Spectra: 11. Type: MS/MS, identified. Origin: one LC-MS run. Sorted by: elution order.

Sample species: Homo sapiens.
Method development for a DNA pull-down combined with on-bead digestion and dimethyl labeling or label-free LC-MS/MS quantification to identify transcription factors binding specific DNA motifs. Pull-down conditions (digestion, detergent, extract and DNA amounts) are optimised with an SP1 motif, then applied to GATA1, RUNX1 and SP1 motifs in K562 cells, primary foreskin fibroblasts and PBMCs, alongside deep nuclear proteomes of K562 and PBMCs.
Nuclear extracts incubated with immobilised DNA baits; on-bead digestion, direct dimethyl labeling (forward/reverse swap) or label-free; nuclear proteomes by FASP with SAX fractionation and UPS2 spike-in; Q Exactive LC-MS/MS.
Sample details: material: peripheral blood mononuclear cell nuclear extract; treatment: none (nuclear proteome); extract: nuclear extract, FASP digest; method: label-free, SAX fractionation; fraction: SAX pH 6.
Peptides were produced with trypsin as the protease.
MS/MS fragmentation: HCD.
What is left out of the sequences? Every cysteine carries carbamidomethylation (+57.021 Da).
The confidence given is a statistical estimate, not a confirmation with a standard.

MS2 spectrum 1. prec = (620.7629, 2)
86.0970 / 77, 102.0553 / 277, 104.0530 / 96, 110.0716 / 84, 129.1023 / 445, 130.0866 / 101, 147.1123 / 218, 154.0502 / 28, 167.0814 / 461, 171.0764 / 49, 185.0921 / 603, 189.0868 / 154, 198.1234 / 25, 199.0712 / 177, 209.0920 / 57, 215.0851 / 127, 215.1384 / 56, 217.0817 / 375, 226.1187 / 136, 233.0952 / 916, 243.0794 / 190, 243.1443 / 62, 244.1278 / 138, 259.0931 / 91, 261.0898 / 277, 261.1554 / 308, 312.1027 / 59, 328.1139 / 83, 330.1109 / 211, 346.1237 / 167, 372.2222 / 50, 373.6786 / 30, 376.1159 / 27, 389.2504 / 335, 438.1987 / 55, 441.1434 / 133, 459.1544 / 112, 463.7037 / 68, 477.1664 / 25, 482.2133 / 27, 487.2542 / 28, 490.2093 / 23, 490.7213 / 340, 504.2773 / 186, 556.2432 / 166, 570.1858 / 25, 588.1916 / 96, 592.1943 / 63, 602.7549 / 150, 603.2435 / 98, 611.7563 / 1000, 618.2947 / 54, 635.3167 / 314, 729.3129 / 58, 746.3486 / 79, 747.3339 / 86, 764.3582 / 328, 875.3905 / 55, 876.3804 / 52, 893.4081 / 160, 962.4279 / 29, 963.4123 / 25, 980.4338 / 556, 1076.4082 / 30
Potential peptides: {"EMSEEMDKNK": "99%"}
Annotation: 147.1123 [y1], 261.1554 [y2], 389.2504 [y3], 504.2773 [y4], 635.3167 [y5], 764.3582 [y6], 893.4081 [y7], 980.4338 [y8], 490.7213 [y8++], 556.2432 [y9++], 261.0898 [b2], 477.1664 [b4], 129.1023 [y1-H2O], 130.0866 [y1-NH3], 243.1443 [y2-H2O], 244.1278 [y2-NH3], 372.2222 [y3-NH3], 487.2542 [y4-NH3], 618.2947 [y5-NH3], 746.3486 [y6-H2O], 747.3339 [y6-NH3], 373.6786 [y6-H2O++], 875.3905 [y7-H2O], 876.3804 [y7-NH3], 438.1987 [y7-H2O++], 962.4279 [y8-H2O], 963.4123 [y8-NH3], 243.0794 [b2-H2O], 330.1109 [b3-H2O], 459.1544 [b4-H2O], 588.1916 [b5-H2O], 1076.4082 [b9-H2O], 102.0553 [a1], 233.0952 [a2], 611.7563 [prec-H2O++], 189.0868 [int SE-CO], 199.0712 [int SE-H2O], 217.0817 [int SE], 259.0931 [int EE], 328.1139 [int SEE-H2O], 346.1237 [int SEE], 376.1159 [int EMD], 104.0530 [Imm-M]

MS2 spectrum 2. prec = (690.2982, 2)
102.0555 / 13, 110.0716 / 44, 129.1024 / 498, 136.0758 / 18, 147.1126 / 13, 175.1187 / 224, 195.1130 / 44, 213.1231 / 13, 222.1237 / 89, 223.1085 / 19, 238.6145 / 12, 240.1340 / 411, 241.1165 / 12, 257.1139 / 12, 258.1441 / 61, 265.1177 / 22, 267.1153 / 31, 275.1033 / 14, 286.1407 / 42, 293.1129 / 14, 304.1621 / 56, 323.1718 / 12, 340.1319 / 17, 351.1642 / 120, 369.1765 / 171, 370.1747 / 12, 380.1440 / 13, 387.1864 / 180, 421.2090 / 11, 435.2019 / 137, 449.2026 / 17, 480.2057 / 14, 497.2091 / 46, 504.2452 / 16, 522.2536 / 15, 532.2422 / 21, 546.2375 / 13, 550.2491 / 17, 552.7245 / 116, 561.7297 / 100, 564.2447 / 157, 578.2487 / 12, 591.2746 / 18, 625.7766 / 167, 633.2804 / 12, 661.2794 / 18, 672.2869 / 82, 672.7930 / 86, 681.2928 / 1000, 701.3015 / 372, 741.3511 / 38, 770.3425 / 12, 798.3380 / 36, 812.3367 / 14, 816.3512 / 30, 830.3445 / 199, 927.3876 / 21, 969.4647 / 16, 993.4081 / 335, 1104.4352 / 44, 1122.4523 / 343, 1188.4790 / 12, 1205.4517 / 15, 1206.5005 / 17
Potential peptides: {"EKEYEHEMER": "99%"}
Annotation: 175.1187 [y1], 304.1621 [y2], 435.2019 [y3], 564.2447 [y4], 701.3015 [y5], 830.3445 [y6], 993.4081 [y7], 497.2091 [y7++], 1122.4523 [y8], 561.7297 [y8++], 625.7766 [y9++], 258.1441 [b2], 387.1864 [b3], 550.2491 [b4], 816.3512 [b6], 546.2375 [y4-H2O], 812.3367 [y6-H2O], 1104.4352 [y8-H2O], 552.7245 [y8-H2O++], 240.1340 [b2-H2O], 241.1165 [b2-NH3], 369.1765 [b3-H2O], 532.2422 [b4-H2O], 661.2794 [b5-H2O], 798.3380 [b6-H2O], 927.3876 [b7-H2O], 102.0555 [a1], 522.2536 [a4], 681.2928 [prec-H2O++], 265.1177 [int EY-CO], 275.1033 [int EY-H2O], 293.1129 [int EY], 421.2090 [int KEY], 110.0716 [Imm-H], 136.0758 [Imm-Y]

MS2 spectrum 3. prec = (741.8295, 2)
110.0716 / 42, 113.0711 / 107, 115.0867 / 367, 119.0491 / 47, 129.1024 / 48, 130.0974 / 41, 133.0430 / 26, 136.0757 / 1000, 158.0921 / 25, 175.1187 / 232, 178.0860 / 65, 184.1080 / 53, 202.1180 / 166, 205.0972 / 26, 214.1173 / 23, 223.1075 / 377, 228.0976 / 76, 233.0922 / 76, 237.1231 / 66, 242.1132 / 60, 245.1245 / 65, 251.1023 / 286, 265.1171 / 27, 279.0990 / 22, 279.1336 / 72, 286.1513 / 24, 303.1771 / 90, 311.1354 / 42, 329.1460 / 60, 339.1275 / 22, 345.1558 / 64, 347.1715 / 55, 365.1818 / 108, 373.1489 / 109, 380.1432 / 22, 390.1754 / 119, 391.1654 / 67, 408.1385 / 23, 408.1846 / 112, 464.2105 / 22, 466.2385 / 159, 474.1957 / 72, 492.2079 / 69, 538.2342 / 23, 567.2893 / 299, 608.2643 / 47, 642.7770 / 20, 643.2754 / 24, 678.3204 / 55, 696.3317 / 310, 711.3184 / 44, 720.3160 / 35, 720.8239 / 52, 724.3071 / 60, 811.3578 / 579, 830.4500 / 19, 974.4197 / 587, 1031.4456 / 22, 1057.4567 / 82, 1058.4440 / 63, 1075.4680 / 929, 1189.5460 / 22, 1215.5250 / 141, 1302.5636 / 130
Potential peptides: {"YSR[Deamidated]TYDETYQR": "95%"}
Annotation: 175.1187 [y1], 303.1771 [y2], 466.2385 [y3], 567.2893 [y4], 696.3317 [y5], 811.3578 [y6], 974.4197 [y7], 1075.4680 [y8], 538.2342 [y8++], 251.1023 [b2], 408.1846 [b3], 158.0921 [y1-NH3], 286.1513 [y2-NH3], 678.3204 [y5-H2O], 1057.4567 [y8-H2O], 1058.4440 [y8-NH3], 1215.5250 [y9-NH3], 608.2643 [y9-NH3++], 1302.5636 [y10-NH3], 233.0922 [b2-H2O], 390.1754 [b3-H2O], 492.2079 [b4-NH3], 223.1075 [a2], 237.1231 [int TY-CO], 245.1245 [int SR[Deamidated]], 265.1171 [int TY], 279.0990 [int YD], 380.1432 [int TYD], 408.1385 [int YDE], 136.0757 [Imm-Y]

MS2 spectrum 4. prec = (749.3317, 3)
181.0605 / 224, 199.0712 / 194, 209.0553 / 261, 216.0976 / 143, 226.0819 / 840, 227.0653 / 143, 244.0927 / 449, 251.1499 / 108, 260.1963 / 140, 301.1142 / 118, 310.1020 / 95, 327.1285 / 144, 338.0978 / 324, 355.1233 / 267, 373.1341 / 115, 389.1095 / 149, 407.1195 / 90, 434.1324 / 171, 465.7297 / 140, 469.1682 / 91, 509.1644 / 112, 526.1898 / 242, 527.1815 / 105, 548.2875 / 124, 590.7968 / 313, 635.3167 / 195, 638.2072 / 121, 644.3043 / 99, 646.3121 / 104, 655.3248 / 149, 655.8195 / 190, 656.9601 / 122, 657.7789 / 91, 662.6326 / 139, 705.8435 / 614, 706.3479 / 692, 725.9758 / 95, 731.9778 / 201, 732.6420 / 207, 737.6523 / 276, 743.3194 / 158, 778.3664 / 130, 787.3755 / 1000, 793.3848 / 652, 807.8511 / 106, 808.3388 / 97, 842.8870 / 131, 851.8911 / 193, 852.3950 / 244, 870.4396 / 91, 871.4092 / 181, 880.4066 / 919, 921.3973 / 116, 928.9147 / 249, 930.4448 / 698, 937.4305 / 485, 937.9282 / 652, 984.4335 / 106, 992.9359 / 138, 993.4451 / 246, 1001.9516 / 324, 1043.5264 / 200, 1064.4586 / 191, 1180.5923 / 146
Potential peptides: {"ENENGEYTEHLHSASCQIK": "85%", "none of these": "15%"}
Annotation: 260.1963 [y2], 548.2875 [y4], 635.3167 [y5], 706.3479 [y6], 793.3848 [y7], 930.4448 [y8], 465.7297 [y8++], 1043.5264 [y9], 1180.5923 [y10], 590.7968 [y10++], 655.3248 [y11++], 705.8435 [y12++], 787.3755 [y13++], 851.8911 [y14++], 880.4066 [y15++], 937.4305 [y16++], 1001.9516 [y17++], 244.0927 [b2], 373.1341 [b3], 646.3121 [y11-H2O++], 778.3664 [y13-H2O++], 842.8870 [y14-H2O++], 871.4092 [y15-H2O++], 928.9147 [y16-NH3++], 992.9359 [y17-H2O++], 993.4451 [y17-NH3++], 226.0819 [b2-H2O], 227.0653 [b2-NH3], 355.1233 [b3-H2O], 469.1682 [b4-H2O], 526.1898 [b5-H2O], 527.1815 [b5-NH3], 216.0976 [a2], 743.3194 [prec-H2O+++], 251.1499 [int HL], 301.1142 [int ENG], 852.3950 [y14++ isotope], 937.9282 [y16++ isotope]

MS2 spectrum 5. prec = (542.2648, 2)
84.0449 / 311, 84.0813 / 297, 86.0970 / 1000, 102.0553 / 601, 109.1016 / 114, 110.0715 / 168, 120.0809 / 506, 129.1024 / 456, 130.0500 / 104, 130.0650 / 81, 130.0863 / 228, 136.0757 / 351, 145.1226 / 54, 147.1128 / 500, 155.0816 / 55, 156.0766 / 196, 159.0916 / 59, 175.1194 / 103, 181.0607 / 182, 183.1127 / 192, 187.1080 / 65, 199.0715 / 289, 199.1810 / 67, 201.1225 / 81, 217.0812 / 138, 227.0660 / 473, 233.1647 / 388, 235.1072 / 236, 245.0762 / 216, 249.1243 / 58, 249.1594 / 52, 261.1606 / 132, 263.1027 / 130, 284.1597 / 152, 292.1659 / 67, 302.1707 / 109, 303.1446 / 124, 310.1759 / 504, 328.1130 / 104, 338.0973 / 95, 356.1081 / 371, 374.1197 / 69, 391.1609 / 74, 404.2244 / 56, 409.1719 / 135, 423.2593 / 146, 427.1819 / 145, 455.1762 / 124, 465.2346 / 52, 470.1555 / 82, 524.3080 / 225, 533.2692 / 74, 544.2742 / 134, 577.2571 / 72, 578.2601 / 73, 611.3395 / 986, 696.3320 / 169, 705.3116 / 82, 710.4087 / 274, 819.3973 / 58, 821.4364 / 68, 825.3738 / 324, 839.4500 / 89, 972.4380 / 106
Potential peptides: {"EN[Deamidated]EVSTLYK": "99%"}
Annotation: 147.1128 [y1], 310.1759 [y2], 423.2593 [y3], 524.3080 [y4], 611.3395 [y5], 710.4087 [y6], 839.4500 [y7], 245.0762 [b2], 374.1197 [b3], 129.1024 [y1-H2O], 130.0863 [y1-NH3], 292.1659 [y2-H2O], 821.4364 [y7-H2O], 227.0660 [b2-H2O], 356.1081 [b3-H2O], 455.1762 [b4-H2O], 102.0553 [a1], 217.0812 [a2], 187.1080 [int VS], 284.1597 [int STL-H2O], 302.1707 [int STL], 465.2346 [int STLY], 84.0449 [Imm-E-H2O], 84.0813 [Imm-K-NH3], 86.0970 [Imm-L/I], 136.0757 [Imm-Y]

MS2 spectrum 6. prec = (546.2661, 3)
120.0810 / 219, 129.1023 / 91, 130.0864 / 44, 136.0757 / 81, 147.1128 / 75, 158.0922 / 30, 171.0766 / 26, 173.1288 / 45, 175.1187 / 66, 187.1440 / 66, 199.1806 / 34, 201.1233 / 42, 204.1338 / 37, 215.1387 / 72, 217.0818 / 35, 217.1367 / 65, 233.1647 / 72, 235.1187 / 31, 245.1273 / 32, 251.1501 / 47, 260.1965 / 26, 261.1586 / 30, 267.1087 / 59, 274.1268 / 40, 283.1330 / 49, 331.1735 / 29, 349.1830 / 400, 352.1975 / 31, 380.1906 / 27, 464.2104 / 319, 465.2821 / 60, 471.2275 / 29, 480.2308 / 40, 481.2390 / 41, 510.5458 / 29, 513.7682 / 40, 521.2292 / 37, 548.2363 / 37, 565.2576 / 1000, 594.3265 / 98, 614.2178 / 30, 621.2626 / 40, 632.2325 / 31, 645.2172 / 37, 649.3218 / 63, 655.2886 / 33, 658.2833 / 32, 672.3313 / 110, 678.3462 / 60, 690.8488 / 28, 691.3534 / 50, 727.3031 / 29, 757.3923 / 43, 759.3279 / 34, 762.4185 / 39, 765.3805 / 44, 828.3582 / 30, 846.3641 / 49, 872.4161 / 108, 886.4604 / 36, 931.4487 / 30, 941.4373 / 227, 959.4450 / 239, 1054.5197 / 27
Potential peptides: {"ITIHEYDSITDSSR": "99%"}
Annotation: 175.1187 [y1], 349.1830 [y3], 464.2104 [y4], 565.2576 [y5], 283.1330 [y5++], 678.3462 [y6], 765.3805 [y7], 655.2886 [y11++], 215.1387 [b2], 465.2821 [b4], 594.3265 [b5], 757.3923 [b6], 872.4161 [b7], 959.4450 [b8], 480.2308 [b8++], 158.0922 [y1-NH3], 245.1273 [y2-NH3], 331.1735 [y3-H2O], 548.2363 [y5-NH3], 274.1268 [y5-H2O++], 941.4373 [b8-H2O], 471.2275 [b8-H2O++], 1054.5197 [b9-H2O], 187.1440 [a2], 931.4487 [a8], 173.1288 [int SI-CO], 201.1233 [int SI], 217.0818 [int TD], 251.1501 [int IH], 267.1087 [int HE], 352.1975 [int TIH], 380.1906 [int IHE], 481.2390 [int TIHE], 136.0757 [Imm-Y]

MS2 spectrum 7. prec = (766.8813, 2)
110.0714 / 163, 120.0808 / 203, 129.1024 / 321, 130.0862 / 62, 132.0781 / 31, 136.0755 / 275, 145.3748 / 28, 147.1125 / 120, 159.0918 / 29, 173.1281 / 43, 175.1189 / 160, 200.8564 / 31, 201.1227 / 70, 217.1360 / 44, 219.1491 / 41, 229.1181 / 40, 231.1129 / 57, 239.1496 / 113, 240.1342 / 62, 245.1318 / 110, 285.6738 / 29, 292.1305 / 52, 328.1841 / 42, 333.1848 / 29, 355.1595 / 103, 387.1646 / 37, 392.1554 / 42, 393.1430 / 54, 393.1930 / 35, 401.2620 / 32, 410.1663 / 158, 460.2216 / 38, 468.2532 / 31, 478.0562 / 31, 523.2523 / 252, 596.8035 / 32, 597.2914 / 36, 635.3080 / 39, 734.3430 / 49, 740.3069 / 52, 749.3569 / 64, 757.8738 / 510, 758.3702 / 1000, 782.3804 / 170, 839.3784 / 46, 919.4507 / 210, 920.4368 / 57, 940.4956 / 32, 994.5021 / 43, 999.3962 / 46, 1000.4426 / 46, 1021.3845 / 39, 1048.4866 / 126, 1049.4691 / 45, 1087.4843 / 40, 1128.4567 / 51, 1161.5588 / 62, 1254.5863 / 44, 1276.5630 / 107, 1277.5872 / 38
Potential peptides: {"QKDIEHFLEMSR": "99%"}
Annotation: 175.1189 [y1], 393.1930 [y3], 635.3080 [y5], 782.3804 [y6], 919.4507 [y7], 460.2216 [y7++], 1048.4866 [y8], 1161.5588 [y9], 239.1496 [b2-H2O], 240.1342 [b2-NH3], 355.1595 [b3-NH3], 468.2532 [b4-NH3], 597.2914 [b5-NH3], 734.3430 [b6-NH3], 994.5021 [b8-NH3], 1254.5863 [b10-NH3], 757.8738 [prec-H2O++], 758.3702 [prec-NH3++], 201.1227 [int DI-CO], 229.1181 [int DI], 110.0714 [Imm-H], 120.0808 [Imm-F]

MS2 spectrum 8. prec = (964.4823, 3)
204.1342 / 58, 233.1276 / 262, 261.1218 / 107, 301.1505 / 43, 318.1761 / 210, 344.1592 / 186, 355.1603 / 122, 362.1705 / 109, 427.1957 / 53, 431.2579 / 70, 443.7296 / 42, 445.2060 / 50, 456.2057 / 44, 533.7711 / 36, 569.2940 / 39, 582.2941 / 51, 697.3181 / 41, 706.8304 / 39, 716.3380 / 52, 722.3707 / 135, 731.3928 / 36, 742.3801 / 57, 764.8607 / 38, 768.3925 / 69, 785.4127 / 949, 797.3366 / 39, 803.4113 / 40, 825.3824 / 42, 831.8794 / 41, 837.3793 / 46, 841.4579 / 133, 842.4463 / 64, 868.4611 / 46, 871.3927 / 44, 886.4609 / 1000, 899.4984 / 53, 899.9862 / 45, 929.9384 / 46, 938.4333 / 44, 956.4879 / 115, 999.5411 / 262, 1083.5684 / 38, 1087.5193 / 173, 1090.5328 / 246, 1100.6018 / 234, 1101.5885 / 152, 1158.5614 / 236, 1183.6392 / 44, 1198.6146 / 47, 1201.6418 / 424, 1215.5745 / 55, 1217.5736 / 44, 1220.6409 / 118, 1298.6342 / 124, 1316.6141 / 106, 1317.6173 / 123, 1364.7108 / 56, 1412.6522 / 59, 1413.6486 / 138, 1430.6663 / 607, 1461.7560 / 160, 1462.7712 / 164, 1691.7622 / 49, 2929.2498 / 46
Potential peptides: {"IVQTYHVN[Deamidated]MAGTNPYTTITPQEINGK": "98%"}
Annotation: 204.1342 [y2], 318.1761 [y3], 431.2579 [y4], 785.4127 [y7], 886.4609 [y8], 443.7296 [y8++], 999.5411 [y9], 1100.6018 [y10], 1201.6418 [y11], 1364.7108 [y12], 1461.7560 [y13], 731.3928 [y13++], 742.3801 [b6], 841.4579 [b7], 956.4879 [b8], 1087.5193 [b9], 1158.5614 [b10], 1215.5745 [b11], 1316.6141 [b12], 1430.6663 [b13], 301.1505 [y3-NH3], 768.3925 [y7-NH3], 868.4611 [y8-H2O], 1083.5684 [y10-NH3], 1183.6392 [y11-H2O], 722.3707 [y13-H2O++], 1298.6342 [b12-H2O], 1412.6522 [b13-H2O], 1413.6486 [b13-NH3], 706.8304 [b13-H2O++], 837.3793 [b15-NH3++], 938.4333 [b17-NH3++], 233.1276 [int PY-CO], 261.1218 [int PY], 344.1592 [int PYT-H2O], 355.1603 [int PQE], 362.1705 [int PYT], 456.2057 [int TPQE], 1317.6173 [b12 isotope], 1462.7712 [y13 isotope]

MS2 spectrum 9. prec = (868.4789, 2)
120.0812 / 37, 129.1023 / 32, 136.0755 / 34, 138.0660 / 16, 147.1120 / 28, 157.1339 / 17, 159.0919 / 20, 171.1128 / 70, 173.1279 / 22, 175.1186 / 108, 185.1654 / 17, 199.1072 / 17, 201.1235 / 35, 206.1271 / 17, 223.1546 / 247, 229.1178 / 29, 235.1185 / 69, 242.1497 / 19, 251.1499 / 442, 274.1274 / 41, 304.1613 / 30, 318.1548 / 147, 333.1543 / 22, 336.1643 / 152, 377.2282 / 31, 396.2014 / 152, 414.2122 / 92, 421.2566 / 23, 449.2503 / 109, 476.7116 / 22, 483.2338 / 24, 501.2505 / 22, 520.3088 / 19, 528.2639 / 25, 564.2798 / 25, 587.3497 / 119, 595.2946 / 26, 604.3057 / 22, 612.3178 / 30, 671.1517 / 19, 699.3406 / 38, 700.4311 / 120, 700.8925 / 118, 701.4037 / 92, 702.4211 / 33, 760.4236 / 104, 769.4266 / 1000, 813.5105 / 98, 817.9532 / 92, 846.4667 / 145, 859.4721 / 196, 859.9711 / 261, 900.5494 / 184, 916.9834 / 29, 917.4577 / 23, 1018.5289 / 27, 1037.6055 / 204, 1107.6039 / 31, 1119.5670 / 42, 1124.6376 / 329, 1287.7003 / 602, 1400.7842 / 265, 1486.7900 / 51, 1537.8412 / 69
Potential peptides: {"TPHLYSHSILGLLER": "99%"}
Annotation: 175.1186 [y1], 304.1613 [y2], 587.3497 [y5], 700.4311 [y6], 813.5105 [y7], 900.5494 [y8], 1037.6055 [y9], 1124.6376 [y10], 1287.7003 [y11], 1400.7842 [y12], 700.8925 [y12++], 1537.8412 [y13], 769.4266 [y13++], 817.9532 [y14++], 199.1072 [b2], 336.1643 [b3], 449.2503 [b4], 612.3178 [b5], 699.3406 [b6], 1107.6039 [y10-NH3], 760.4236 [y13-H2O++], 318.1548 [b3-H2O], 171.1128 [a2], 421.2566 [a4], 859.4721 [prec-H2O++], 859.9711 [prec-NH3++], 173.1279 [int SI-CO], 201.1235 [int SI], 223.1546 [int HL-CO], 235.1185 [int PH], 251.1499 [int HL], 414.2122 [int HLY], 136.0755 [Imm-Y]

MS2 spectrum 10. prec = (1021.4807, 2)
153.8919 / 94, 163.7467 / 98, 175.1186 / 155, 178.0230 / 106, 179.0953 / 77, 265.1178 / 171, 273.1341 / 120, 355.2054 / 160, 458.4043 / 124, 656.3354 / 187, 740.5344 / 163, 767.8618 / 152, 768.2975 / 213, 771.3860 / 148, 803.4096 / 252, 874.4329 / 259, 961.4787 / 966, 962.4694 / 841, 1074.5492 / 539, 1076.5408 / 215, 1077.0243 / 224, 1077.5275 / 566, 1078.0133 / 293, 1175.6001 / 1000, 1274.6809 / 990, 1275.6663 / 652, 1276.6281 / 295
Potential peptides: {"EYTDCVVTLSAFATEAHK": "90%"}
Annotation: 355.2054 [y3], 656.3354 [y6], 803.4096 [y7], 874.4329 [y8], 961.4787 [y9], 1074.5492 [y10], 1175.6001 [y11], 1274.6809 [y12], 768.2975 [b6], 265.1178 [a2]

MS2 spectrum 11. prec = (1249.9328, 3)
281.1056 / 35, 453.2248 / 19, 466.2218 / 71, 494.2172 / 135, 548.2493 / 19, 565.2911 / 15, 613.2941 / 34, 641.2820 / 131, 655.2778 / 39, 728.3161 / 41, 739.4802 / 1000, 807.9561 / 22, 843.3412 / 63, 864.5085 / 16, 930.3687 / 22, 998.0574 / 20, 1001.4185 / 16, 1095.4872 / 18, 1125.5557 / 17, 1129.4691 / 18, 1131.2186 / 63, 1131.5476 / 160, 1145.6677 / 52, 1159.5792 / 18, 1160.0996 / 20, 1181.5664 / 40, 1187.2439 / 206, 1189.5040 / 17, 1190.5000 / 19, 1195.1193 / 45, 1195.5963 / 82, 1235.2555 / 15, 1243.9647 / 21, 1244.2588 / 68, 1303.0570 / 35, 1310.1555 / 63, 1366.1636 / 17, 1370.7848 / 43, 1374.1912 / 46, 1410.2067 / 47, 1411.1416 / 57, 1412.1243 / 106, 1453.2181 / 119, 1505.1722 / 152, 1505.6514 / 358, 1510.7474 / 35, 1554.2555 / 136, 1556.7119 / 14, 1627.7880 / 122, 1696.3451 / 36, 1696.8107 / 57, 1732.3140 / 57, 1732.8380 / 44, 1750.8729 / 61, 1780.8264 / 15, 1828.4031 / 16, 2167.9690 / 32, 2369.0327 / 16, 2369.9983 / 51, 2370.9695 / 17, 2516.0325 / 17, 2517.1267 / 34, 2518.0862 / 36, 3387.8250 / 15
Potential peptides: {"GMPAHFSDSAQTEACYHMLSRPQPPPDPLLLQR": "90%"}
Annotation: 739.4802 [y6], 1145.6677 [y10], 1370.7848 [y12], 998.0574 [y17++], 1159.5792 [y19++], 1195.1193 [y20++], 1310.1555 [y22++], 1374.1912 [y23++], 1453.2181 [y25++], 1510.7474 [y26++], 1554.2555 [y27++], 1627.7880 [y28++], 1696.3451 [y29++], 1187.2439 [y31+++], 494.2172 [b5], 641.2820 [b6], 728.3161 [b7], 843.3412 [b8], 930.3687 [b9], 1001.4185 [b10], 1129.4691 [b11], 1189.5040 [b21++], 1505.1722 [b27++], 466.2218 [a5], 613.2941 [a6], 1244.2588 [prec-NH3+++], 453.2248 [int PAHF], 655.2778 [int PAHFSD]